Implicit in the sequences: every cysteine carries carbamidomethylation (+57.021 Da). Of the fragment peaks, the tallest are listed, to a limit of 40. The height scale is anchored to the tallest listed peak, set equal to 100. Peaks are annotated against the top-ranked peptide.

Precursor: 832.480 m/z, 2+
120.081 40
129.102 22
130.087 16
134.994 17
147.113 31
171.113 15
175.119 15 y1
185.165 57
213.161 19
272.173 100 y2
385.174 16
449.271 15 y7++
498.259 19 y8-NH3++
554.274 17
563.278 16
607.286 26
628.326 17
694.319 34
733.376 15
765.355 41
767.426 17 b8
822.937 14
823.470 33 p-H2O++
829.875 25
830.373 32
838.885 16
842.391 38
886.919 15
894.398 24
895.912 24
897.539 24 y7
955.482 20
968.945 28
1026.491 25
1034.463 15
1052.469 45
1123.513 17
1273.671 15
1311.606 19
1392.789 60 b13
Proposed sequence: LPAVVTADLRLNEPR
How sure: 60%
Alternative assignments: another sequence or form, probability 40%
Measured neutral mass: 1662.945 Da

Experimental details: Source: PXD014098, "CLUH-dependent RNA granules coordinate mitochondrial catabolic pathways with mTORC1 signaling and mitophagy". The biological material was derived from Mus musculus. Sample conditions: material: primary hepatocytes; genotype: liver-specific Cluh knockout. For digestion, trypsin was used. Fragment spectra were generated by HCD and measured on Q Exactive.